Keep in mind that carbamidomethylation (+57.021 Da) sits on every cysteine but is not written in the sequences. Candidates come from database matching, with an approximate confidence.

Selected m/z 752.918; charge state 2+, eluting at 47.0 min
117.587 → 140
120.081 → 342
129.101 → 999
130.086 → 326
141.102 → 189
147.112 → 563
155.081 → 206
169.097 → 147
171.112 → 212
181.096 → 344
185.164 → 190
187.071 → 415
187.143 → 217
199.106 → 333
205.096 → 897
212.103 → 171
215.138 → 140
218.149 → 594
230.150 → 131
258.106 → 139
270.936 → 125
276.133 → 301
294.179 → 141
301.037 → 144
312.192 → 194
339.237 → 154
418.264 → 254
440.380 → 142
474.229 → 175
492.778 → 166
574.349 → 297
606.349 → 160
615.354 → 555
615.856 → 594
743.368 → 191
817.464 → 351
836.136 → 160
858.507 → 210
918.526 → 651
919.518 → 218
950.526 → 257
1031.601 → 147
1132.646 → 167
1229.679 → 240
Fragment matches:
120.081	imm F
129.101	y1-H2O
130.086	y1-NH3
141.102	internal AP-CO
147.112	y1
169.097	internal AP
171.112	internal VA
181.096	internal PT-H2O
187.143	internal TI-CO
199.106	internal PT
205.096	b2
215.138	internal TI
218.149	y2
230.150	internal TK
276.133	b3
294.179	internal PTI-H2O
312.192	internal PTI
418.264	y4
474.229	b5
574.349	y6
606.349	y12-H2O++
615.354	y12++
615.856	y12++ isotope
817.464	y8
918.526	y9
1031.601	y10
1132.646	y11
1229.679	y12
Rank 1: FGAPTITKDGVTVAK
ID confidence: 99%
Modified residues: none
Formula: C68H113N17O21
Explained intensity: 76%
Protein's organism: Nitrospira moscoviensis
Order taken from the database: F1-G2, K8-D9, G10-V11, T12-V13

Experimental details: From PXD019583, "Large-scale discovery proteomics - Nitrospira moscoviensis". The biological material was derived from Nitrospira moscoviensis. Recorded for this sample: run type: fraction series; strain: M-1; genome: NZ_CP011801.1; material: cells; medium: NOB mineral salts medium with nitrite; setting: membrane bioreactor, steady state; extract: soluble protein fraction, high pH reversed-phase fractionated; fraction: high pH fraction 5. Enzyme used for proteolysis: trypsin. Measured on Q Exactive.